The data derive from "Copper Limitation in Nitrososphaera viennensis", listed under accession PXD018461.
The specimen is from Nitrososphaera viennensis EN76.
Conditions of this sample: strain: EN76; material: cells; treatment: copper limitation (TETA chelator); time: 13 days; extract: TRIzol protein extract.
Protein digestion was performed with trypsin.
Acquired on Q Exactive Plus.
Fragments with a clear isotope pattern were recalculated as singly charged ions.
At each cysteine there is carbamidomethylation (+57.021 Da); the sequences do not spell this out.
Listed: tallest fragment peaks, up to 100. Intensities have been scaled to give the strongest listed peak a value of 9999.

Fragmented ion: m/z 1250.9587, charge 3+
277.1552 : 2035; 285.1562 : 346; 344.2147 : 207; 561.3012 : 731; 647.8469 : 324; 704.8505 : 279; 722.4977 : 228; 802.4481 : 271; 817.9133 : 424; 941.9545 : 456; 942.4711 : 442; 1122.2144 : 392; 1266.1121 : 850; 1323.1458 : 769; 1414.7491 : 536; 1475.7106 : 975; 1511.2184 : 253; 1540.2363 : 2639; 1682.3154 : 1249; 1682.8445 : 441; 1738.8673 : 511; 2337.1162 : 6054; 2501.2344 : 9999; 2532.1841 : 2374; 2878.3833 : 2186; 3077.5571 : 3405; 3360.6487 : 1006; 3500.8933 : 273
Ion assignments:
  277.1552 b2
  285.1562 internal LGGG
  561.3012 b6
  704.8505 y12(2+)
  802.4481 b9
  817.9133 y14(2+)
  941.9545 y16(2+)
  1266.1121 y22(2+)
  1414.7491 b15
  2337.1162 y20
  2878.3833 y25
Suggested sequence: IYLGGGLGAASFIGHPLEDFTPEDRVLSTCMATVR (high)
Elemental formula: C166H260N44O51S2; Calculated mass: 3749.8546 Da; Mass error: -0.1 ppm; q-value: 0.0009; Taxon: Nitrososphaera viennensis; Neutral mass: 3749.854 Da